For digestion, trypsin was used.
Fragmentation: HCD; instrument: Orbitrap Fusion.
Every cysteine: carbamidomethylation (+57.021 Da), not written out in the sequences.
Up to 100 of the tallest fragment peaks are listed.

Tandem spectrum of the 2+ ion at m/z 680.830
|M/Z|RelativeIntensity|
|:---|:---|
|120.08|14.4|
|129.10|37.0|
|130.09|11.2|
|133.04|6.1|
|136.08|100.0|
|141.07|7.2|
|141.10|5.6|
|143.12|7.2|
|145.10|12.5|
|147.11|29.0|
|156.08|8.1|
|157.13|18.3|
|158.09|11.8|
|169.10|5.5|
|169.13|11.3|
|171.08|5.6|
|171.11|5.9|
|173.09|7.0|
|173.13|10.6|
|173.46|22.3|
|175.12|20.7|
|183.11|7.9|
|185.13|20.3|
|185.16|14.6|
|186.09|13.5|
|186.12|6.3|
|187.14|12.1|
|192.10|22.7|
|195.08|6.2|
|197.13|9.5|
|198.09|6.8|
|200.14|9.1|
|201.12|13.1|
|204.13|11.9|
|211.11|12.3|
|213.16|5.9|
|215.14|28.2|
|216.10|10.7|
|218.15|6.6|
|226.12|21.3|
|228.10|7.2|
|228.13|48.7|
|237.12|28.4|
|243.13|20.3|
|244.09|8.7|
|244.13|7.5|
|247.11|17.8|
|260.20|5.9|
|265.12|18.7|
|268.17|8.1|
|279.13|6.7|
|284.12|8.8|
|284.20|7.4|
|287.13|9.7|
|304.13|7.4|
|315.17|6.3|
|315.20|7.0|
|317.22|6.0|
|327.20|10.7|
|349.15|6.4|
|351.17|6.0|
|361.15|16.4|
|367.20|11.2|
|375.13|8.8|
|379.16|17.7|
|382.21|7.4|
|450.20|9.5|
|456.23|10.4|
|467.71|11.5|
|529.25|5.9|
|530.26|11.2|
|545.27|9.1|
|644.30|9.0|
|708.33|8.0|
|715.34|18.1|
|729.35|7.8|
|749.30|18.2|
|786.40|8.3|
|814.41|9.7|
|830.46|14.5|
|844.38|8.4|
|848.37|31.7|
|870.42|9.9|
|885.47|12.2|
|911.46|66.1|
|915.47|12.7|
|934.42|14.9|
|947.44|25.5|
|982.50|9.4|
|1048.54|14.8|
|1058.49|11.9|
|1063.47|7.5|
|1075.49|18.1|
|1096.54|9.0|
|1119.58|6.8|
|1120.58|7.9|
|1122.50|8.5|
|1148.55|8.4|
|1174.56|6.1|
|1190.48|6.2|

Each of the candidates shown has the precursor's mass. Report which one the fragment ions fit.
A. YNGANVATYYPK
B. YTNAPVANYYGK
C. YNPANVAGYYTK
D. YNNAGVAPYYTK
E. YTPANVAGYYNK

(B)

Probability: 0.99
Assigned peaks: y1 +K at 147.11; y2 +G at 204.13; y3 +Y at 367.20; y4 +Y at 530.26; y5 +N at 644.30; y6 +A at 715.34; y7 +V at 814.41; y8 +P at 911.46; y8 2+ at 456.23; y9 +A at 982.50; y10 +N at 1096.54; b2 +YT at 265.12; b3 +N at 379.16; b4 +A at 450.20; y1-H2O at 129.10; y1-NH3 at 130.09; y2-H2O at 186.12; b2-H2O at 247.11; b3-H2O at 361.15; a2 at 237.12; a3 at 351.17; internal APV at 268.17; internal TNA at 287.13; internal ANY at 349.15; internal NAPV at 382.21; internal PVANY at 545.27; internal PVANYY at 708.33; imm(Y) at 136.08